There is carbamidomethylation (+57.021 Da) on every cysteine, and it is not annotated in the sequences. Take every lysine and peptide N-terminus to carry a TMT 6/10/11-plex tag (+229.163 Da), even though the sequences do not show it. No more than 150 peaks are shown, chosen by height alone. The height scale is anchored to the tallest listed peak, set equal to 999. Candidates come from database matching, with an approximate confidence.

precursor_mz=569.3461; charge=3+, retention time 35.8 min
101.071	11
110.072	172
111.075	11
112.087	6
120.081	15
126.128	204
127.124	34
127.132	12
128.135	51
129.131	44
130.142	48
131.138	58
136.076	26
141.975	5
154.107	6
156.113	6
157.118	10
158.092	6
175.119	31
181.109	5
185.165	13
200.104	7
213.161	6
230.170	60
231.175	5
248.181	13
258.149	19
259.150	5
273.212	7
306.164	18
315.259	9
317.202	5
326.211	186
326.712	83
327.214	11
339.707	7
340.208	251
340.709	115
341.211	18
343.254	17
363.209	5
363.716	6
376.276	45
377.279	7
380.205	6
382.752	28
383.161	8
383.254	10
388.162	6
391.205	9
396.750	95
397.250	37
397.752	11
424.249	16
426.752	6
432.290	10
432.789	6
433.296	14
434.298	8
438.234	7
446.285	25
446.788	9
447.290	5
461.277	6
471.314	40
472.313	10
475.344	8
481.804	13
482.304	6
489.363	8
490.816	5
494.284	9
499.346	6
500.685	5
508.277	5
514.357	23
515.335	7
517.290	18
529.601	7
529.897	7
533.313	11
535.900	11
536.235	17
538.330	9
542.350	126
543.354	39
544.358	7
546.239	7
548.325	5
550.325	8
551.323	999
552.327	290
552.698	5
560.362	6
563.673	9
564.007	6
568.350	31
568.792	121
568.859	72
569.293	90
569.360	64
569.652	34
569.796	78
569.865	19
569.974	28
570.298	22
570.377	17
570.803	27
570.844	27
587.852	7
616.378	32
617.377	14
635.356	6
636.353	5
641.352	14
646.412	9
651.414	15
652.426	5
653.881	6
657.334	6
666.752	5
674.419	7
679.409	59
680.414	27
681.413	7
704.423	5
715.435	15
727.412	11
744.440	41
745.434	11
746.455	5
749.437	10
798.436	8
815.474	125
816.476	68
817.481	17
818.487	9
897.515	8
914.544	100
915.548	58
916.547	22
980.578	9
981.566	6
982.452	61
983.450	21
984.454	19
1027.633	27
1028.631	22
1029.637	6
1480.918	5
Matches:
1) LQAHLVAQTNLLR (99%)
Monoisotopic mass: 1705.0202 Da
Precursor error: -2.2 ppm
Matched intensity: 44%
Cleavages seen: 10 of 12
Protein: Myc box-dependent-interacting protein 1 (Bin1, O08539)
Precursor neutral mass: 1705.016 Da
Order taken from the database: N10-L12
Ion assignments:
101.071  immonium Q
110.072  immonium H
111.075  immonium H isotope
112.087  immonium R-NH3
126.128  reporter
127.124  reporter
127.132  reporter
128.135  reporter
129.131  reporter
130.142  reporter
131.138  reporter
158.092  y1-NH3
175.119  y1
185.165  internal-LV-CO
200.104  internal-QA
213.161  internal-LV
230.170  whole tag
231.175  whole tag isotope
315.259  a1
340.208  b4++
340.709  b4++ isotope
341.211  b4++ 2nd isotope
343.254  b1
363.716  y6-H2O++
396.750  b5++
397.250  b5++ isotope
397.752  b5++ 2nd isotope
446.285  b6++
446.788  b6++ isotope
447.290  b6++ 2nd isotope
471.314  b2
472.313  b2 isotope
481.804  b7++
482.304  b7++ isotope
514.357  a3
515.335  y4
542.350  b3
543.354  b3 isotope
544.358  b3 2nd isotope
563.673  parent-NH3+++
564.007  parent-NH3+++ isotope
616.378  y5
617.377  y5 isotope
651.414  a4
679.409  b4
680.414  b4 isotope
681.413  b4 2nd isotope
727.412  y6-NH3
744.440  y6
815.474  y7
816.476  y7 isotope
817.481  y7 2nd isotope
818.487  y7 3rd isotope
897.515  y8-NH3
914.544  y8
915.548  y8 isotope
916.547  y8 2nd isotope
1027.633  y9
1028.631  y9 isotope
1029.637  y9 2nd isotope

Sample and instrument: Biological source: Mus musculus. Conditions of this sample: material: brain; tmt mix: wobbler and wild type; fraction: 5. Protease used: trypsin. Instrument used: Q Exactive.